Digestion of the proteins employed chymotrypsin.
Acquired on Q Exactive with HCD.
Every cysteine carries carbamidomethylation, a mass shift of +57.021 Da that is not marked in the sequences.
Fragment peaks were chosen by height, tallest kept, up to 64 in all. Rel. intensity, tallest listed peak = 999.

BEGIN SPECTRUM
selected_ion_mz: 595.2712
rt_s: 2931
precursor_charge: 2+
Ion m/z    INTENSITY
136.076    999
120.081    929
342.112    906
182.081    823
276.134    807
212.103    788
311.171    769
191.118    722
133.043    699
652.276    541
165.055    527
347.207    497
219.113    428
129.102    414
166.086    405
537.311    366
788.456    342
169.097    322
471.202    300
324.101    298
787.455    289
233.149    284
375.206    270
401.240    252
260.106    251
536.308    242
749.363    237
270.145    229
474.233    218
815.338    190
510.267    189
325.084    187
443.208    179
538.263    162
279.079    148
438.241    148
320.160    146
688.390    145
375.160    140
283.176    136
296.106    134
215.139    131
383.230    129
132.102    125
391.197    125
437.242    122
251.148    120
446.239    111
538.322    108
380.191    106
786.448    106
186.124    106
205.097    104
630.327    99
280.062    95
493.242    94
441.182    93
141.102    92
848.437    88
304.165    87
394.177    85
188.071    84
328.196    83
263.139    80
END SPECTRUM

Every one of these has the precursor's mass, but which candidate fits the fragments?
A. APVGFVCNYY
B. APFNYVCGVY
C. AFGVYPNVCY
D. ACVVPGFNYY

Answer: C
The b and y ions that match come to 2 for A, 2 for B, 11 for C and 1 for D.

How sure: 99%
Annotation: 120.081: immonium F, 133.043: immonium C(cam), 136.076: immonium Y, 182.081: y1, 191.118: a2, 219.113: b2, 276.134: b3, 304.165: internal-FGV, 311.171: internal-PNV, 320.160: internal-GVY, 324.101: y2-H2O, 342.112: y2, 347.207: a4, 375.206: b4, 441.182: y3, 471.202: internal-PNVC, 474.233: internal-VYPN, 510.267: a5, 538.263: b5, 652.276: y5, 749.363: b7, 815.338: y6, 848.437: b8